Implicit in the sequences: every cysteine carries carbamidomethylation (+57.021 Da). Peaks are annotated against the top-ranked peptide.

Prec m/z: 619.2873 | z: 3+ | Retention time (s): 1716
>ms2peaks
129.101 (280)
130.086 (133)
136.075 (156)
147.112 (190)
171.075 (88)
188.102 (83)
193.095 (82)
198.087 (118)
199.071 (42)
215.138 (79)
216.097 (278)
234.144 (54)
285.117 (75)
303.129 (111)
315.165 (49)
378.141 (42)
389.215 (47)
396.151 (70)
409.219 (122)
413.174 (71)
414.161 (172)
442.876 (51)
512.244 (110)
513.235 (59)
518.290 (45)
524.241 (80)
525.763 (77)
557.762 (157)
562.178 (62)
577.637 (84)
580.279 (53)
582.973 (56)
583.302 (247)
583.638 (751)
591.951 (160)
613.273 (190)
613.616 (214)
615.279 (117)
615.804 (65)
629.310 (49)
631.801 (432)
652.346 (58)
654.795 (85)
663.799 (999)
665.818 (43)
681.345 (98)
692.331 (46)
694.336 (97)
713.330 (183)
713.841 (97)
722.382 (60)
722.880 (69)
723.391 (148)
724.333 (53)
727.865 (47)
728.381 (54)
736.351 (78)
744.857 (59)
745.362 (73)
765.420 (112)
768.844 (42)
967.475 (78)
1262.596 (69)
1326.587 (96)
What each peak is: [(409.219, "y3"), (524.241, "y4"), (652.346, "y5"), (765.420, "y6"), (967.475, "y8"), (557.762, "y9^2"), (615.279, "y10^2"), (1326.587, "y11"), (663.799, "y11^2"), (713.330, "y12^2"), (216.097, "b2"), (303.129, "b3"), (724.333, "b13^2"), (525.763, "y9-CH4SO^2"), (1262.596, "y11-CH4SO"), (631.801, "y11-CH4SO^2"), (654.795, "y11-H2O^2"), (768.844, "y13-NH3^2"), (198.087, "b2-H2O"), (199.071, "b2-NH3"), (285.117, "b3-H2O"), (413.174, "b4-H2O"), (414.161, "b4-NH3"), (512.244, "b5-H2O"), (513.235, "b5-NH3"), (188.102, "a2"), (613.273, "precursor-H2O^3"), (613.616, "precursor-NH3^3"), (315.165, "internal SQV"), (562.178, "internal PDM(ox)SD")]
Candidates, best first:
#1 QSSQVPDM(ox)SDLKDSFR (99%)
PTMs: oxidation on M8
Formula: C76H122N22O30S
Bonds covered: 11 of 15
Protein match: Uncharacterized protein F07F6.4 (F07F6.4, Q09531)
Protein positions: 482-497
Taxon: Caenorhabditis elegans
Observed mass: 1854.840 Da
Residues the ladder does not order: Q1-S2, S9-D10, S14-R16

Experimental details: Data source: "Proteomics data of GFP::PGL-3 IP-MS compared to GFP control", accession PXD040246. The sample comes from Caenorhabditis elegans. The sample: material: embryos; treatment: heat stress (26 °C); extract: GFP-Trap immunoprecipitation. Cleaved with trypsin. The measurements used Orbitrap Exploris 480 as the mass spectrometer and HCD for fragmentation.